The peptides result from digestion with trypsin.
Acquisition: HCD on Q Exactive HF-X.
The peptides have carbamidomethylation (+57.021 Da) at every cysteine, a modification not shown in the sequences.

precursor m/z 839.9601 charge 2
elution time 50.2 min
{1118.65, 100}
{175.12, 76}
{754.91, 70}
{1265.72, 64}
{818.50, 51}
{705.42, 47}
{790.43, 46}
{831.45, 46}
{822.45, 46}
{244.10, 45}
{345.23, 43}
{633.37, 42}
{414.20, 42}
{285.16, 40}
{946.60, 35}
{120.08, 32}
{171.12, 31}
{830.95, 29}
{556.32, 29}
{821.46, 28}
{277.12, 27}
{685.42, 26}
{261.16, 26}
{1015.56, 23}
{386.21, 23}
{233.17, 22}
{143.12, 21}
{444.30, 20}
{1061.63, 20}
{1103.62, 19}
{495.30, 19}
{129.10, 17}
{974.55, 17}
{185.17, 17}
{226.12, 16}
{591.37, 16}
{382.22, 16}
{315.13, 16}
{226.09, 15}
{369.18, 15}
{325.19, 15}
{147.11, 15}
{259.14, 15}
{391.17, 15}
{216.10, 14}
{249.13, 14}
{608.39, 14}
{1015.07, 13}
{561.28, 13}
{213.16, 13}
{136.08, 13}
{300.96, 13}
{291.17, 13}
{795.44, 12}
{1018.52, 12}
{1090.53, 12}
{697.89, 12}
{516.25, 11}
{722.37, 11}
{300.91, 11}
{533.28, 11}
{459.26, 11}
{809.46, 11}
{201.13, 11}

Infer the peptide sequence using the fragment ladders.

At charge 2+, a precursor m/z of 839.9601 gives a neutral mass of 1677.906 Da.

y ions: C-terminus first, starting mass water plus a proton (19.018):
y1 175.12: +156.10 = R
y3 345.23: +170.11 = a gap consistent with A + V, or G + L/I
y4 444.30: +99.07 = V
y5 591.37: +147.07 = F
y6 705.42: +114.05 = N
y7 818.50: +113.08 = L/I
y8 946.60: +128.10 = K
y9 1061.63: +115.03 = D
y10 1118.65: +57.02 = G
y11 1265.72: +147.07 = F
Mass difference, last y ion to MH+: 413.19 = a gap, not read here

Reading from the N-terminal end, the b series starts at a proton (1.007):
b2 171.12: +170.11 = a gap consistent with A + V, or G + L/I
b3 285.16: +114.04 = N
b4 414.20: +129.04 = E
b5 561.28: +147.08 = F

The steps fix <gap 170.11>NEFGDKLNFV<gap 170.11>R, where a mass stands for residues that they leave open. Leu and Ile weigh the same, so both are written L.

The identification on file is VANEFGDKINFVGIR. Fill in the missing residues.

VA accounts for the 170.11 gap (calc. 170.106).
GI accounts for the 170.11 gap (calc. 170.106).
The peptide's calculated mass is 1677.884 Da.

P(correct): 99%
Matched peaks:
175.12	y1
345.23	y3
444.30	y4
591.37	y5
705.42	y6
818.50	y7
946.60	y8
1061.63	y9
1118.65	y10
1265.72	y11
633.37	y11++
697.89	y12++
754.91	y13++
790.43	y14++
171.12	b2
285.16	b3
414.20	b4
561.28	b5
143.12	a2
386.21	a4
533.28	a5
830.95	p-H2O++
831.45	p-NH3++
216.10	int NE-CO
226.09	int NE-H2O
244.10	int NE
249.13	int EF-CO
277.12	int EF
315.13	int ANE
391.17	int NEF
120.08	immonium F